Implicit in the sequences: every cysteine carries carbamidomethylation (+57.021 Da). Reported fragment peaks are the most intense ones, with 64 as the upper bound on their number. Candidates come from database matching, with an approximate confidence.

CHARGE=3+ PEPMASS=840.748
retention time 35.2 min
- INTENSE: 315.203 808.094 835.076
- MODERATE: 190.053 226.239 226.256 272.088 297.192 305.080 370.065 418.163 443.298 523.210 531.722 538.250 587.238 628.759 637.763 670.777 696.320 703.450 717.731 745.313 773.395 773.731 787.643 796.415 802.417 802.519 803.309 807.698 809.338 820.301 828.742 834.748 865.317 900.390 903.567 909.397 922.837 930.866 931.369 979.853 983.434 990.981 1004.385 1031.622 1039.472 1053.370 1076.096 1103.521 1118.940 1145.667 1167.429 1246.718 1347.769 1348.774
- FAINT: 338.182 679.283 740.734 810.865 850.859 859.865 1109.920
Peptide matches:
* SDS[+79.9663]PKAHQNQTTNQTVFLKPAK (0.90)
* S[+79.9663]DSPKAHQNQTTNQTVFLKPAK (0.10)
Modifications: phosphorylation on S3
Chemical formula: C105H171N32O38P
Monoisotopic mass: 2519.2170 Da
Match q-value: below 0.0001
Measured neutral mass: 2519.222 Da
Order not fixed by the main ion series: S1-D2, P4-H7, F17-L18, P20-K22
Marked peaks under the best match:
- 272.088: b3-H3PO4
- 297.192: y3-H2O
- 315.203: y3
- 370.065: b3
- 443.298: y4
- 523.210: b9(2+)
- 538.250: b10-H3PO4(2+)
- 587.238: b10(2+)
- 628.759: b11-H2O(2+)
- 637.763: b11(2+)
- 679.283: b12-H2O(2+)
- 696.320: b13-H3PO4(2+)
- 703.450: y6
- 717.731: y19(3+)
- 745.313: b13(2+)
- 773.395: y20(3+)
- 773.731: y20(3+) 13C
- 802.519: y7
- 803.309: b7
- 808.094: precursor-H3PO4(3+)
- 809.338: b14(2+)
- 834.748: precursor-H2O(3+)
- 835.076: precursor-NH3(3+)
- 850.859: b15-H2O(2+)
- 859.865: b15(2+)
- 900.390: b16-H2O(2+)
- 903.567: y8
- 909.397: b16(2+)
- 931.369: b8
- 1031.622: y9
- 1039.472: b18(2+)
- 1076.096: y19(2+)
- 1103.521: b19(2+)
- 1145.667: y10
- 1246.718: y11
- 1347.769: y12
- 1348.774: y12 13C

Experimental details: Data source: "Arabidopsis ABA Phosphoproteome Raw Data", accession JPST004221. organism=Arabidopsis thaliana. Sample conditions: strain: Col-0; genotype: wild type; material: shoot; treatment: abscisic acid (ABA); dose: 50 µM; time: 90 min; extract: phosphopeptide enrichment (HAMMOC). Protease: trypsin. Acquired on Q Exactive with HCD.